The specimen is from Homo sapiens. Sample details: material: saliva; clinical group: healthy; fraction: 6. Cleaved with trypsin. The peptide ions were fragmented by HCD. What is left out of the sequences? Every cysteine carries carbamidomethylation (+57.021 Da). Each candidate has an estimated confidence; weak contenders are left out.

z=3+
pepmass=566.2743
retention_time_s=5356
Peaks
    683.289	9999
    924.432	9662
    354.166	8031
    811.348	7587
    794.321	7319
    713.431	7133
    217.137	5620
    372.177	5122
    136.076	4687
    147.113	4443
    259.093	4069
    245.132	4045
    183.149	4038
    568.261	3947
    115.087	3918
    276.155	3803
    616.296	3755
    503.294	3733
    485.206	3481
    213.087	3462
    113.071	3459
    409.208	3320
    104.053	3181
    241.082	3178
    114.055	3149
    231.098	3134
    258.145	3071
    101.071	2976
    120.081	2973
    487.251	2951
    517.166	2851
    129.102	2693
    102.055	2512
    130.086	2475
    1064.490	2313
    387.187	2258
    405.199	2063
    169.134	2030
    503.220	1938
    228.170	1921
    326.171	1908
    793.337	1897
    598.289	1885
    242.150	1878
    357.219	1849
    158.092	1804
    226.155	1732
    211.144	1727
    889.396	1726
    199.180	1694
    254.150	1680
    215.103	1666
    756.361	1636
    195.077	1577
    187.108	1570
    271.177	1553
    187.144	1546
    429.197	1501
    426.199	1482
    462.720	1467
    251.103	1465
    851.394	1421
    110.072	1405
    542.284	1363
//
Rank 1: EELMLR[Deamidated]LQDYEEK
Assignment confidence: 0.99
Mods: citrullination on R6; Molecular formula: C73H117N17O27S; Calculated monoisotopic mass: 1695.8026 Da; Bond coverage: 11 of 12; Protein match: Ezrin (EZR, P15311); Organism: Homo sapiens; Observed mass: 1695.801 Da
Interpreted peaks: 147.113 (y_1), 276.155 (y_2), 405.199 (y_3), 568.261 (y_4), 683.289 (y_5), 811.348 (y_6), 924.432 (y_7), 462.720 (y_7++), 259.093 (b_2), 372.177 (b_3), 503.220 (b_4), 616.296 (b_5), 129.102 (y_1-H2O), 130.086 (y_1-NH3), 258.145 (y_2-H2O), 387.187 (y_3-H2O), 793.337 (y_6-H2O), 794.321 (y_6-NH3), 1064.490 (y_8-NH3), 241.082 (b_2-H2O), 354.166 (b_3-H2O), 485.206 (b_4-H2O), 598.289 (b_5-H2O), 756.361 (b_6-NH3), 102.055 (a_1), 231.098 (a_2), 217.137 (LM-CO internal), 242.150 (LQ internal), 245.132 (LM internal), 271.177 (LR[Deamidated] internal), 101.071 (immonium Q), 104.053 (immonium M), 136.076 (immonium Y)